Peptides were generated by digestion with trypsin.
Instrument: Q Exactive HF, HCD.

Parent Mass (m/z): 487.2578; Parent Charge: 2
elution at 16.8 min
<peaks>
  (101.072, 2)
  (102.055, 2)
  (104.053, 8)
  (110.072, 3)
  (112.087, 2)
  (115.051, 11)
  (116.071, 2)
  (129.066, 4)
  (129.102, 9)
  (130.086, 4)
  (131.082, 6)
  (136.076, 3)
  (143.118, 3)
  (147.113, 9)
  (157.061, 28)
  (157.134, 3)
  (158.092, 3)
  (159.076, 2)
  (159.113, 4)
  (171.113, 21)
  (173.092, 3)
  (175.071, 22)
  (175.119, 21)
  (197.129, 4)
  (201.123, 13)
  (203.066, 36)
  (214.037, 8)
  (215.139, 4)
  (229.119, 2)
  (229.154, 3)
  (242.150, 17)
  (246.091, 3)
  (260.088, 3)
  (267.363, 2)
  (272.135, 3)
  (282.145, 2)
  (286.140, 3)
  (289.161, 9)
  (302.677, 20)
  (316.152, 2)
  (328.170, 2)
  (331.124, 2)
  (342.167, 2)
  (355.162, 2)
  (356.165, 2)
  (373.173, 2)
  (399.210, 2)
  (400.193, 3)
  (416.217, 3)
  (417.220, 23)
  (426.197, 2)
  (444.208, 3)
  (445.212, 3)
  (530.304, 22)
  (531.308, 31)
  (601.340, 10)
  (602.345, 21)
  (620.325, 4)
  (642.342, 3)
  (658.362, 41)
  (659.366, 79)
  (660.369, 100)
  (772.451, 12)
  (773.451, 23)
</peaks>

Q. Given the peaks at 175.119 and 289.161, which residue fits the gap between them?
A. For a gap of 114.042, the match is asparagine (N), with residue mass 114.043.

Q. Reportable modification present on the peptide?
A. Negative.

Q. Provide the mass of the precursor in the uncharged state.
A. By the relation M = (m/z − 1.00728) × 2, M is 972.501 Da.

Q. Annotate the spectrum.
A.
m/z 175.119: y1
m/z 289.161: y2
m/z 417.220: y3
m/z 530.304: y4
m/z 601.340: y5
m/z 658.362: y6
m/z 203.066: b2
m/z 316.152: b3
m/z 373.173: b4
m/z 444.208: b5
m/z 158.092: y1-17
m/z 272.135: y2-17
m/z 399.210: y3-18
m/z 400.193: y3-17
m/z 355.162: b4-18
m/z 426.197: b5-18
m/z 175.071: a2
m/z 416.217: a5
m/z 242.150: LGA internal
m/z 286.140: DLG internal
m/z 101.072: Imm-Q
m/z 112.087: Imm-R-17

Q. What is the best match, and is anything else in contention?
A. SDLGALQNR (prob. 99%)

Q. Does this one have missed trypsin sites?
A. None present.

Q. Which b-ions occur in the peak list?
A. b2, b3, b4 and b5.